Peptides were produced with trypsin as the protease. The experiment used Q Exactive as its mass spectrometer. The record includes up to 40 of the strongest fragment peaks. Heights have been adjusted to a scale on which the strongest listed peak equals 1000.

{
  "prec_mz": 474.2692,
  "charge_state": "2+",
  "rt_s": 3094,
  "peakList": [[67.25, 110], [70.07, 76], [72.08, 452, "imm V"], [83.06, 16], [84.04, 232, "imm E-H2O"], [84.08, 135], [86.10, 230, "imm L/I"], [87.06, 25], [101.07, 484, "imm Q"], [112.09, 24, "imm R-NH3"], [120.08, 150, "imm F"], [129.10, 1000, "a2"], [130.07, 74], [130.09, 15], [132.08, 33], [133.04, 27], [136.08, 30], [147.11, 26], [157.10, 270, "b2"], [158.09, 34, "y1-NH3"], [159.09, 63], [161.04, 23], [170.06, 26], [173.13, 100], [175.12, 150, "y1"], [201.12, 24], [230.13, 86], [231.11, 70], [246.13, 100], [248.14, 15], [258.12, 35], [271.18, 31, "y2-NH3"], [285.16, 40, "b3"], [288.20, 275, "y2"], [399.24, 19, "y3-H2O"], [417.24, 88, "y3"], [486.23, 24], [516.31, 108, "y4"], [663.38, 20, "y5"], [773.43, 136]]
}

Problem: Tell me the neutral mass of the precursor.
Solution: The m/z less the proton mass (1.00728), all multiplied by 2, is 946.524 Da.

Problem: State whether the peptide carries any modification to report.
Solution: No, none.

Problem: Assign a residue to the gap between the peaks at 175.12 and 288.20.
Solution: Observed difference: 113.08. Matching residue: leucine or isoleucine (L/I). Residue mass: 113.08.

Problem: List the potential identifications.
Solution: GVQFVELR (near certain)

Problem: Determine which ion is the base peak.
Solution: It is a2 at m/z 129.10: the first 2 residues (GV), charge 1+, minus CO.